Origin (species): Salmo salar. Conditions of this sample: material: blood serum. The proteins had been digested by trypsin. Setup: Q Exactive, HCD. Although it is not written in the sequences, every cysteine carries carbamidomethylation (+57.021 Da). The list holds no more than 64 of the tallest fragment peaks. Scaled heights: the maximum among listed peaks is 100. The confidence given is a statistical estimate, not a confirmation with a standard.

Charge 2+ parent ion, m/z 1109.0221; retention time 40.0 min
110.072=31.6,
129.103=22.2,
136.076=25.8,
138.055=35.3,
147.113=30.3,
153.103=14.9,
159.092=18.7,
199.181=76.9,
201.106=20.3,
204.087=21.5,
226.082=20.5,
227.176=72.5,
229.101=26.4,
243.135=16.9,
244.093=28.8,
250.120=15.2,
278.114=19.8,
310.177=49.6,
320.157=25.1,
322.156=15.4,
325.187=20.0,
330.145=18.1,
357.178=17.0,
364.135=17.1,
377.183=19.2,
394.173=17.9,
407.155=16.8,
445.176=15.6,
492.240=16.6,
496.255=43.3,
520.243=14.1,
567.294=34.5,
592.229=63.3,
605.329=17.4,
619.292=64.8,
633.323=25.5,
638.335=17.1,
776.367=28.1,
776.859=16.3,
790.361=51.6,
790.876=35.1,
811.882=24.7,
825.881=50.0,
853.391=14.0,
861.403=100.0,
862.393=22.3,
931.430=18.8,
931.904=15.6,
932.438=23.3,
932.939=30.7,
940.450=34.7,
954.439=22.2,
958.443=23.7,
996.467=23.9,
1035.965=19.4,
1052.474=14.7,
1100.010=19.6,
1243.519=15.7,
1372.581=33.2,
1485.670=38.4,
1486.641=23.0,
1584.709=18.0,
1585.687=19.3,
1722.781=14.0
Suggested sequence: LLENYVIEQCTGHAAWYK and a sodium ion in place of a proton (+21.982 Da), position not fixed by the fragments
Conf.: 0.90
Protein match: Lectin (LOC106597314, A0A1S3QVR5); Protein's organism: Salmo salar; Observed mass: 2216.030 Da
Peaks accounted for: 147.113 -> y1, 310.177 -> y2, 496.255 -> y3, 567.294 -> y4, 638.335 -> y5, 1372.581 -> y11, 1485.670 -> y12, 1584.709 -> y13, 931.430 -> y15^2+, 1052.474 -> y17^2+, 227.176 -> b2, 633.323 -> b5, 790.361 -> b13^2+, 825.881 -> b14^2+, 861.403 -> b15^2+, 954.439 -> b16^2+, 1035.965 -> b17^2+, 129.103 -> y1-H2O, 199.181 -> a2, 605.329 -> a5, 1100.010 -> precursor-H2O^2+, 226.082 -> int. EN-H2O, 243.135 -> int. LE, 244.093 -> int. EN, 250.120 -> int. NY-CO, 278.114 -> int. NY, 357.178 -> int. LEN, 377.183 -> int. NYV, 407.155 -> int. ENY, 492.240 -> int. VIE(na)Q, 520.243 -> int. LENY, 110.072 -> H immonium, 136.076 -> Y immonium, 159.092 -> W immonium